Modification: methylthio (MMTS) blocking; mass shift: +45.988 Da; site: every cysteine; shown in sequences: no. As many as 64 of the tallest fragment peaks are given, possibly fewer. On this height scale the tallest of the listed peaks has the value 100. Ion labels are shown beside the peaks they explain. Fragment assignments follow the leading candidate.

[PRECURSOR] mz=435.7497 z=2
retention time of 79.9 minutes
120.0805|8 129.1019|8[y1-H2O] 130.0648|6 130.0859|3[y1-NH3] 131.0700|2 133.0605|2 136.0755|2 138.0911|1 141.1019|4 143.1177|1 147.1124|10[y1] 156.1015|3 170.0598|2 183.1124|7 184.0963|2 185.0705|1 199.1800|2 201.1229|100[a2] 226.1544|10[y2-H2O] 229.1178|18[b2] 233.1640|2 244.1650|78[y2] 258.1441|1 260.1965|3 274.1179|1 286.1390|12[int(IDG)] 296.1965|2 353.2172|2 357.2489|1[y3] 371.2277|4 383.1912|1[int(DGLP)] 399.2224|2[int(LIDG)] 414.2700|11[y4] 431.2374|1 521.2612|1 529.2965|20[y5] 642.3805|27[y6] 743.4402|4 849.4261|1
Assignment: DLIDGLPK [very high, 99%]
Mods: none | Precursor error: -1.1 ppm | Explained intensity: 82% | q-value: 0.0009 | Precursor neutral mass: 869.485 Da | Stretches of unproven order: D1-L2

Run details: The sample was sourced from Marchantia polymorpha. Digestion of the proteins employed trypsin. Recorded with HCD fragmentation (instrument: Orbitrap Exploris 480).